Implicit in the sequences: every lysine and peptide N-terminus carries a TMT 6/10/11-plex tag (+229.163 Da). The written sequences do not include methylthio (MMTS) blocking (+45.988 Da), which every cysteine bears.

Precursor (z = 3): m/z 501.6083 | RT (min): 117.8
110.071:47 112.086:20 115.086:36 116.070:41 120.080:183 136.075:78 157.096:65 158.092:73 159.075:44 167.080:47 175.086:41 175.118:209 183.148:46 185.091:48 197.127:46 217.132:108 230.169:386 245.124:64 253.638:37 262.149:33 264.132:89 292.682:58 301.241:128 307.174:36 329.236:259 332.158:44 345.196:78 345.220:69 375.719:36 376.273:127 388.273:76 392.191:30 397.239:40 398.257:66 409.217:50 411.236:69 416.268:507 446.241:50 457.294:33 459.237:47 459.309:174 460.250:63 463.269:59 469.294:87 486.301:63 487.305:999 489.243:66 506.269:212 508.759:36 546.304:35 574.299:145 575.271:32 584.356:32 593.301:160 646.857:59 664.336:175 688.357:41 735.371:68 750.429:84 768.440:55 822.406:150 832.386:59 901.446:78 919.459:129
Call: VSAPPSAASPFSR (high)
Formula: C64[13C]4H108N17[15N]O20
Theoretical neutral mass: 1501.8092 Da
Precursor mass error: -4.1 ppm
Share of listed intensity explained: 74%
Backbone bonds with an ion: 12 of 12
From protein: Synaptopodin (Synpo, Q9Z327)
Protein positions: 393-405
Peak labels: 487.31 = b3, 416.27 = b2, 230.17 = intact tag, 329.24 = b1, 506.27 = y4, 175.12 = y1, 120.08 = imm. F, 664.34 = y6, 459.31 = a3, 593.30 = y5, 822.41 = y8, 919.46 = y9, 301.24 = a1, 469.29 = b3-H2O, 750.43 = b6-H2O, 901.45 = y9-H2O, 388.27 = a2, 158.09 = y1-NH3, 735.37 = y7, 398.26 = b2-H2O, 489.24 = y4-NH3, 157.10 = int(PS-CO), 245.12 = y2-NH3, 768.44 = b6, 409.22 = y3, 185.09 = int(PS), 167.08 = int(PS-H2O), 332.16 = int(SPF), 159.08 = int(SA), 253.64 = y4²⁺, 508.76 = y10²⁺, 262.15 = y2, 584.36 = b4, 392.19 = y3-NH3, 112.09 = imm. R-NH3

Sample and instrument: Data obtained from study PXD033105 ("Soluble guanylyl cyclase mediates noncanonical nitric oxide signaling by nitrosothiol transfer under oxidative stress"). Organisms in this study: Mus musculus and Rattus norvegicus. Proteins were digested with trypsin. The mass spectrometer used for acquisition was Q Exactive HF.